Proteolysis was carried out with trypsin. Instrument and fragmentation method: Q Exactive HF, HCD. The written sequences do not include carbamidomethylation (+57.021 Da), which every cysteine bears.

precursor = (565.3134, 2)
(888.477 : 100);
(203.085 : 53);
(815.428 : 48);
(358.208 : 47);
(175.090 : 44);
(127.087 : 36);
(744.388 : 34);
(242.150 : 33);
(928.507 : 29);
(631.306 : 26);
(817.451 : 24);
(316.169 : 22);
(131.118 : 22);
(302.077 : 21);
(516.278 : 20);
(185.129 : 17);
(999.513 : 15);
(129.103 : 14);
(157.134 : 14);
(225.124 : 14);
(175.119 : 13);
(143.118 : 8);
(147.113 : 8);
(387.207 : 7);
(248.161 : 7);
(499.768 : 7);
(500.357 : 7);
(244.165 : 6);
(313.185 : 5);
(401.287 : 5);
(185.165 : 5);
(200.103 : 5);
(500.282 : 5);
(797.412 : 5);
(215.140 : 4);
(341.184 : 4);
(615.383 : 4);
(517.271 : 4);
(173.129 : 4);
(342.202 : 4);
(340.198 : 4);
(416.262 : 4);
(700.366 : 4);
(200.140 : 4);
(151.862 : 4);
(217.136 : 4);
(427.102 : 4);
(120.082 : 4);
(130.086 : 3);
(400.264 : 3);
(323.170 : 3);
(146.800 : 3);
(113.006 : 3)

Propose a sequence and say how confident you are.
IQASDDVIIR (99%)

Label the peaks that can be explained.
175.119 y1+, 225.124 b2-NH3+, 242.150 b2+, 313.185 b3+, 401.287 y3+, 499.768 y9-H2O++, 500.357 y4+, 615.383 y5+, 888.477 y8+, 999.513 y9-NH3+
Probable second peptide in the scan: AMIALDGTPNK/2 at m/z 565.80, with 147.113 y1+, 203.085 b2+, 316.169 b3+, 358.208 y3+, 387.207 b4+, 516.278 y5+, 631.306 y6+, 744.388 y7+, 815.428 y8+, 928.507 y9+